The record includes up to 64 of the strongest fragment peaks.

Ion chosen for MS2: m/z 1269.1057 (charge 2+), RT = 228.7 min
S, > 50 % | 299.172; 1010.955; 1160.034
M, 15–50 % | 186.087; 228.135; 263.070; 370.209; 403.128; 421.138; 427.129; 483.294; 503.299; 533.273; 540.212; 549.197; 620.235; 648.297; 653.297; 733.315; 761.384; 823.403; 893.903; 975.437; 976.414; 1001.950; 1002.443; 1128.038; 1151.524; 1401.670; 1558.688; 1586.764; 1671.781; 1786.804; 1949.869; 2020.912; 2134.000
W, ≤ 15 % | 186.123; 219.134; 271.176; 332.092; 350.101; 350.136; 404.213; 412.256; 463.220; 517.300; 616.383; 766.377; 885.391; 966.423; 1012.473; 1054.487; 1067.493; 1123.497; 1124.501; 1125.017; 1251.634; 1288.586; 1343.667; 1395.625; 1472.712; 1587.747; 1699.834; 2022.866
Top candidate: DM(ox)SAQALNEFK(cam)SYLDYAINALS 70%
Identified fragments:
- 186.087: int. NA
- 219.134: y2
- 228.135: int. LN
- 263.070: b2
- 299.172: int. ALN
- 332.092: b3-18
- 350.101: b3
- 350.136: int. DYA
- 370.209: int. AINA
- 403.128: b4-18
- 404.213: y4
- 412.256: int. INAL
- 421.138: b4
- 463.220: int. LDYA
- 517.300: y5
- 549.197: b5
- 620.235: b6
- 733.315: b7
- 885.391: b15-17^2
- 893.903: b15^2
- 966.423: b16-18^2
- 975.437: b16^2
- 976.414: b9
- 1001.950: b17-18^2
- 1002.443: b17-17^2
- 1010.955: b17^2
- 1067.493: b18^2
- 1124.501: b19^2
- 1151.524: b20-17^2
- 1160.034: b20^2
- 1395.625: b12
- 1558.688: b13
- 1671.781: b14
- 1786.804: b15
- 1949.869: b16
- 2020.912: b17
- 2134.000: b18

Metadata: Conditions of this sample: organism: Synechococcus; treatment: cyanophage infection. The peptides result from digestion with trypsin. Acquisition details: instrument Q Exactive, fragmentation HCD.